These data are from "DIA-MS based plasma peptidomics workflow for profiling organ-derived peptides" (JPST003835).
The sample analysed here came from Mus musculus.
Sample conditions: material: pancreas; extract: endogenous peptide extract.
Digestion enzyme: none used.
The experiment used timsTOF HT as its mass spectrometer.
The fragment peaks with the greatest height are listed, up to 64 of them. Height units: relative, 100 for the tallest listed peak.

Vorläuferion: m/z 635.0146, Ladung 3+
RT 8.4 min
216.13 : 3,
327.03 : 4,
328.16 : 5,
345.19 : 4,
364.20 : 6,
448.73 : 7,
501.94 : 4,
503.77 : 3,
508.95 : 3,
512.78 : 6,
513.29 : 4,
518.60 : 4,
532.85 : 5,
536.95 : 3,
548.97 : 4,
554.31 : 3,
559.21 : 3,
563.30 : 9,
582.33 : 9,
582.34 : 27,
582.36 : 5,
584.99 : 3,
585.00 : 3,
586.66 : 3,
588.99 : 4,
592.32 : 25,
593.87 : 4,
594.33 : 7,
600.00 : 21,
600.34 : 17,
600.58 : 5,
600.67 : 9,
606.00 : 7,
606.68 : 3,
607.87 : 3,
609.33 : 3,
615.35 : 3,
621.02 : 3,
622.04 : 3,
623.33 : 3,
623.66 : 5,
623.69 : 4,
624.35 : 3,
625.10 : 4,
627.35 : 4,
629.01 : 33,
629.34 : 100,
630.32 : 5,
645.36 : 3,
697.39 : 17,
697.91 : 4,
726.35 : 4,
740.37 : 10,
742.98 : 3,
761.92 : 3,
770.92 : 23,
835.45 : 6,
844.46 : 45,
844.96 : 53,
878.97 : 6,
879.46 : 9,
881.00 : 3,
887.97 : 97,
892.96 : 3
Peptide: KSFFTEKRPVNRAVHS
Estimated confidence: 90%
Elemental formula: C85H135N27O23
Monoisotopic mass: 1902.0224 Da
Source protein: Transmembrane emp24 domain-containing protein 3 (Tmed3, Q78IS1)
Residues: 206-221
Taxon: Mus musculus
Precursor neutral mass: 1902.022 Da
Residues the ladder does not order: T5-E6, K7-R8, P9-S16
Interpreted peaks: b2 216.13; b3-H2O 345.19; b8-H2O 2+ 503.77; b8 2+ 512.78; y14 3+ 563.30; y10 2+ 582.34; y15 3+ 592.32; parent-H2O 3+ 629.01; parent-NH3 3+ 629.34; y12 2+ 697.39; b6 740.37; y13-H2O 2+ 761.92; y13 2+ 770.92; y14-H2O 2+ 835.45; y14 2+ 844.46; y14 2+ 13C 844.96; y15-H2O 2+ 878.97; y15-NH3 2+ 879.46; y15 2+ 887.97